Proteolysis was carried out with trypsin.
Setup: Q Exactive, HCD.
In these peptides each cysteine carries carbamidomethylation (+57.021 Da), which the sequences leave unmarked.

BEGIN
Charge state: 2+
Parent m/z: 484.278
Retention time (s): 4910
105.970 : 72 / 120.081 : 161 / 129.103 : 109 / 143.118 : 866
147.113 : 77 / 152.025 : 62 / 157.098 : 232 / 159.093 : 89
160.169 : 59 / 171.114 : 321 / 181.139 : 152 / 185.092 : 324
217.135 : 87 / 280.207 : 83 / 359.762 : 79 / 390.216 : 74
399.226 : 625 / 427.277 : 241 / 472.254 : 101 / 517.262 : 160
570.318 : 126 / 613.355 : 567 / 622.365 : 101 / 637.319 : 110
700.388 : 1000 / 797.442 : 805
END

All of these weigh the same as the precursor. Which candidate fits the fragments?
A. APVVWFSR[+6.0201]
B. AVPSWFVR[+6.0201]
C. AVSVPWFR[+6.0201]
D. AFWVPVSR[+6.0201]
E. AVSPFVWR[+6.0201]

B, which is AVPSWFVR[+6.0201]. Matched b and y ions per candidate: 2 for A, 8 for B, 4 for C, 2 for D and 5 for E.

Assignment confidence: secure
Matched peaks:
mz,ion
120.081,immonium F
143.118,a2
157.098,PS-CO internal
159.093,immonium W
171.114,b2
181.139,y1
185.092,PS internal
280.207,y2
390.216,y6-H2O^2
399.226,y6^2
427.277,y3
613.355,y4
700.388,y5
797.442,y6